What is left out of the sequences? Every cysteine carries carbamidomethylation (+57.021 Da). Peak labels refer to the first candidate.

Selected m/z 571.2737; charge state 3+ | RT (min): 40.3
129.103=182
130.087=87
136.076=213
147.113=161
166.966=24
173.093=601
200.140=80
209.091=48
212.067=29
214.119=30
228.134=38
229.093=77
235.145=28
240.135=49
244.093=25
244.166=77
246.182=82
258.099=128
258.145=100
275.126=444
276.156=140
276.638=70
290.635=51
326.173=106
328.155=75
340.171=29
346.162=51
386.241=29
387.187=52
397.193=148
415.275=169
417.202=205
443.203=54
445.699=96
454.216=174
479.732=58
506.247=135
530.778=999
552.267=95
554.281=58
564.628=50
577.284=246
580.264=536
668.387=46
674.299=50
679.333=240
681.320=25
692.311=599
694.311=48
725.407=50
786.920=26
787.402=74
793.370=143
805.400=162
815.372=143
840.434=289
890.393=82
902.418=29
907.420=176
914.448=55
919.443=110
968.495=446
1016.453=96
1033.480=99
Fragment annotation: 147.113 y1, 276.156 y2, 506.247 y4, 577.284 y5, 692.311 y6, 805.400 y7, 919.443 y8, 1033.480 y9, 275.126 b2, 346.162 b3, 417.202 b4, 580.264 b5, 290.635 b5 2+, 679.333 b6, 340.171 b6 2+, 793.370 b7, 397.193 b7 2+, 907.420 b8, 454.216 b8 2+, 129.103 y1-H2O, 130.087 y1-NH3, 258.145 y2-H2O, 387.187 y3-H2O, 674.299 y6-H2O, 902.418 y8-NH3, 1016.453 y9-NH3, 328.155 b3-H2O, 890.393 b8-NH3, 445.699 b8-NH3 2+, 552.267 a5, 173.093 internal-AT, 200.140 internal-NL-CO, 214.119 internal-VN, 228.134 internal-NL, 229.093 internal-NN, 443.203 internal-HAAY, 136.076 Y immonium
Best candidate: HHAAYVNNLN[Deamidated]ATEEK
ID confidence: 99%
Also possible: none in contention
Modified residues: deamidation on N10 | Calculated mass: 1710.7962 Da | Explained intensity: 65% | Bond coverage: 12 of 14 | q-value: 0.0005 | Protein's organism: Mus musculus | Residues whose order the peaks leave open: T12-E13

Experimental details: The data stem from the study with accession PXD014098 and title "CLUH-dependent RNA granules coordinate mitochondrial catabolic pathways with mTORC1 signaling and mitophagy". The material is from Mus musculus. Proteolytic enzyme: trypsin. Setup: Q Exactive, HCD.